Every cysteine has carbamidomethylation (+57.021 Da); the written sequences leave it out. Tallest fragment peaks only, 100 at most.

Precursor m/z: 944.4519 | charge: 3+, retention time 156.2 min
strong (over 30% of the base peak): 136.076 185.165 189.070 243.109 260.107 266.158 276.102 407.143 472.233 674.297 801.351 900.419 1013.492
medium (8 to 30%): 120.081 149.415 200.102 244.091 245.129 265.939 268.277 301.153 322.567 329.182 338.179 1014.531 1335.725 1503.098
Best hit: MGAM[Oxidation]ATINQVLDQETAQLVAEEMGHK, 80%; M[Oxidation]GAMATINQVLDQETAQLVAEEMGHK, 10%
Ion assignments, assuming the first: {"472.233": "y4", "801.351": "y7", "900.419": "y8", "1013.492": "y9", "189.070": "b2", "260.107": "b3", "407.143": "b4", "674.297": "b7-H2O", "200.102": "int. AQ", "243.109": "int. NQ", "244.091": "int. DQ", "276.102": "int. GAM[Oxidation]", "301.153": "int. TAQ", "329.182": "int. TIN"}

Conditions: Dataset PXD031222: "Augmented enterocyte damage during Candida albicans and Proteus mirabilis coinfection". Species listed for the study: Candida albicans and Proteus mirabilis HI4320. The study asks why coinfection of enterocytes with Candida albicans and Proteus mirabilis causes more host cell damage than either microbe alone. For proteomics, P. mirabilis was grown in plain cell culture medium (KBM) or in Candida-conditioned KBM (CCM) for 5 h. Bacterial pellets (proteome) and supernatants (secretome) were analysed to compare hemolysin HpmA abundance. The sample: strain: HI4320; medium: KBM cell culture medium; treatment: none (unconditioned medium); time: 5 h. Proteolytic enzyme: trypsin. The mass spectrometer was Q Exactive HF.